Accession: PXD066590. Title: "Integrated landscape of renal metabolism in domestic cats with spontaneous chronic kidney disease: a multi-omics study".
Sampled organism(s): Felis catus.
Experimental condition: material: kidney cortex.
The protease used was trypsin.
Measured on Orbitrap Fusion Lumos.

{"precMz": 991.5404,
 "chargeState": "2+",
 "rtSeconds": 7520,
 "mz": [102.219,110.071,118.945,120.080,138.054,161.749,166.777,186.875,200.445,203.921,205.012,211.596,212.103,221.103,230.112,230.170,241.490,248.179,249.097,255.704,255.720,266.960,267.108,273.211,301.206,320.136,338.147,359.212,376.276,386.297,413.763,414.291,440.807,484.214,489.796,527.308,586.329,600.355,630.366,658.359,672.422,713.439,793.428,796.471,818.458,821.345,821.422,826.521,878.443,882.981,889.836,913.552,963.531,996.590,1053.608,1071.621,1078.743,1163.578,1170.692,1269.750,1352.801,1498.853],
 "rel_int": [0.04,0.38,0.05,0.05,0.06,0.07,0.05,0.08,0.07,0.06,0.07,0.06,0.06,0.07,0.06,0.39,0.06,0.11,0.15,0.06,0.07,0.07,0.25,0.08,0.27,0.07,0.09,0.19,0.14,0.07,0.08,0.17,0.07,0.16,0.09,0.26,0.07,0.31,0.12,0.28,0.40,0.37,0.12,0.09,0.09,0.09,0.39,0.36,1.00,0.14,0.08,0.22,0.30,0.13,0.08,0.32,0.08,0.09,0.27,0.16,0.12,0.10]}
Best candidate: [+229.1629]-AIGELLSTGVVTQHEAQ
Match confidence: very high, 99%
Alternative assignments: nothing close
Matched intensity: 44% | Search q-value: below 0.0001 | Protein: Succinyl-CoA:glutarate-CoA transferase (SUGCT, A0ABI7XEL0) | Position in protein: 422-438 | Species: Felis catus | Measured neutral mass: 1981.066 Da
Matched peaks: 110.071 H immonium | 230.170 cleaved tag | 273.211 a1 | 301.206 b1 | 320.136 internal HEA-H2O | 338.147 internal HEA | 386.297 a2 | 414.291 b2 | 484.214 y4 | 600.355 b4 | 713.439 b5 | 818.458 b14++ | 826.521 b6 | 882.981 b15++ | 913.552 b7 | 996.590 b8-H2O | 1053.608 b9-H2O | 1071.621 b9 | 1170.692 b10 | 1269.750 b11 | 1352.801 b12-H2O | 1498.853 b13